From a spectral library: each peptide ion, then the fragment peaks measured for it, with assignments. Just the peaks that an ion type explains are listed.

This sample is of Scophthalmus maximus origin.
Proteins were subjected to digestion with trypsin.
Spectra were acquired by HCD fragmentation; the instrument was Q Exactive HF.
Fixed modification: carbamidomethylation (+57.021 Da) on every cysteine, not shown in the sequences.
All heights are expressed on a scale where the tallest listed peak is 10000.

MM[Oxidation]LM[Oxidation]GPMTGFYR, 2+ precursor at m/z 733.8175
-----
(120.081,1837) F immonium
(136.076,3806) Y immonium
(175.119,1552) y1
(215.085,1282) b2-CH4SO
(279.083,4844) b2
(328.171,773) b3-CH4SO
(338.183,567) y2
(392.167,2380) b3
(538.240,531) y9²⁺
(539.206,757) b4
(542.272,1444) y4
(594.783,837) y10²⁺
(636.302,560) y11-CH4SO²⁺
(668.306,530) y11²⁺
(701.817,2159) p-CH4SO²⁺
(774.364,385) y6
(871.416,3506) y7
(911.414,575) y8-NH3
(928.435,10000) y8
(1011.472,2169) y9-CH4SO
(1075.474,3596) y9
(1124.554,3403) y10-CH4SO
(1188.554,4646) y10
-----
Conf.: highly likely
Also possible: M[Oxidation]MLM[Oxidation]GPMTGFYR (less likely)

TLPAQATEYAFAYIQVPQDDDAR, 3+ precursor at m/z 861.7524
-----
(120.081,2104) F immonium
(136.076,4592) Y immonium
(175.119,501) y1
(187.144,1250) a2
(200.139,400) int(QV-CO)
(215.139,861) b2
(226.120,227) int(PQ)
(228.134,345) int(QV)
(242.150,847) int(IQ)
(244.094,483) int(QD)
(246.156,1221) y2
(249.159,450) int(YI-CO)
(277.157,314) int(YI)
(297.155,424) int(PAQ)
(360.158,206) y6²⁺
(368.193,205) int(PAQA)
(408.678,1929) y7²⁺
(458.210,461) y8²⁺
(476.214,290) y4
(591.238,389) y5
(719.300,248) y6
(796.370,293) y14-NH3²⁺
(812.412,259) b8
(816.348,10000) y7
(915.417,2081) y8
(957.470,268) b9-H2O
(975.475,199) b9
(1025.470,265) y9-H2O
(1026.455,971) y9-NH3
(1028.498,502) b10-H2O
(1043.480,2076) y9
(1046.514,866) b10
(1156.559,814) y10
(1175.584,338) b11-H2O
(1193.585,519) b11
(1246.605,490) b12-H2O
(1264.623,693) b12
(1319.638,481) y11
(1390.669,319) y12
(1391.669,370) y12+i
(1409.688,203) b13-H2O
(1427.696,248) b13
-----
Conf.: almost certain

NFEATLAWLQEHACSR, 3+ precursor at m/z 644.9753
-----
(110.071,1297) H immonium
(120.081,10000) F immonium
(159.093,775) W immonium
(175.119,1311) y1
(234.124,4582) a2
(245.094,601) b2-NH3
(262.118,1362) b2
(262.148,634) y2
(302.136,468) int(EAT)
(391.162,931) b3
(493.224,789) y4
(500.738,768) y8²⁺
(593.777,1855) y9²⁺
(629.294,2159) y10²⁺
(630.276,2295) y5
(685.837,1656) y11²⁺
(712.341,736) b12-NH3²⁺
(727.846,592) y12-NH3²⁺
(736.356,532) y12²⁺
(759.318,1499) y6
(771.880,1971) y13²⁺
(827.389,960) b14-H2O²⁺
(836.406,817) y14²⁺
(836.901,1470) y14²⁺+i
(887.378,2501) y7
(1000.469,1913) y8
(1186.546,1726) y9
(1257.584,1034) y10
-----
Conf.: almost certain